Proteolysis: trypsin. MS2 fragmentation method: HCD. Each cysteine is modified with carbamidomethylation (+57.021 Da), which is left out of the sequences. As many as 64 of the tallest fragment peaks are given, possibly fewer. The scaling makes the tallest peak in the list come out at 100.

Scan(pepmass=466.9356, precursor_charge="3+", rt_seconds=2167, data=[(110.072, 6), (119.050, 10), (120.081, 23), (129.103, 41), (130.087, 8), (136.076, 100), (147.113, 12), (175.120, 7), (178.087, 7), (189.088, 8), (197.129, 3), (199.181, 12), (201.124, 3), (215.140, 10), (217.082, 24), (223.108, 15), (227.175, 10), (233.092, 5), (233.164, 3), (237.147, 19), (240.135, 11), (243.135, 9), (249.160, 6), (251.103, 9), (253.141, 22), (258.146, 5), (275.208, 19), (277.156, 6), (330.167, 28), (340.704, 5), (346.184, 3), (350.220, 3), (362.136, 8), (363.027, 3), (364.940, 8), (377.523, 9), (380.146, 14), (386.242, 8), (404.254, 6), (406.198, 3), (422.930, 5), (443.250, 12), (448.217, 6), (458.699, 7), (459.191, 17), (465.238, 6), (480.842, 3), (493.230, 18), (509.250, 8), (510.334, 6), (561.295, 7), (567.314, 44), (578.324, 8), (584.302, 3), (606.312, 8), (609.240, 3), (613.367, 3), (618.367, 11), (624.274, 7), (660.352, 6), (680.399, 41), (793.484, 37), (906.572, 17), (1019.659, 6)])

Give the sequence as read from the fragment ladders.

The precursor, m/z 466.9356 with charge state 3+, has neutral mass 1397.785 Da.

y-ion series, C-terminus onward, starting at 19.018 (water plus a proton):
y1 147.113: +128.095 = K
y2 275.208: +128.095 = K
y3 404.254: +129.046 = E
y4 567.314: +163.060 = Y
y5 680.399: +113.085 = L/I
y6 793.484: +113.085 = L/I
y7 906.572: +113.088 = L/I
y8 1019.659: +113.087 = L/I
Whole peptide (MH+) minus the last y ion: 379.13 = an unread stretch

b series, reading in from the N-terminus, initial value a proton (1.007):
b2 251.103: +250.096 = a mass that would fit S + Y
b3 380.146: +129.043 = E
b4 493.230: +113.084 = L/I
b5 606.312: +113.082 = L/I

Partial sequence: [250.096 Da]ELLLLYEKK. Each L may be isoleucine.

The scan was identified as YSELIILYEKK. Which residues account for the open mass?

250.096: YS, 250.095 by calculation
The peptide's calculated mass is 1397.781 Da.

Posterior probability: 99%
What each peak is: [(129.103, "y1-H2O+"), (130.087, "y1-NH3+"), (136.076, "imm. Y"), (147.113, "y1+"), (189.088, "SE-CO internal"), (199.181, "LI-CO internal"), (215.140, "EL-CO internal"), (217.082, "SE internal"), (223.108, "a2+"), (227.175, "LI internal"), (233.092, "b2-H2O+"), (240.135, "EK-H2O internal"), (243.135, "EL internal"), (249.160, "LY-CO internal"), (251.103, "b2+"), (258.146, "EK internal"), (275.208, "y2+"), (277.156, "LY internal"), (330.167, "SEL internal"), (340.704, "y5++"), (362.136, "b3-H2O+"), (380.146, "b3+"), (386.242, "y3-H2O+"), (404.254, "y3+"), (406.198, "LYE internal"), (443.250, "SELI internal"), (465.238, "a4+"), (493.230, "b4+"), (510.334, "y8++"), (567.314, "y4+"), (606.312, "b5+"), (618.367, "y10++"), (680.399, "y5+"), (793.484, "y6+"), (906.572, "y7+"), (1019.659, "y8+")]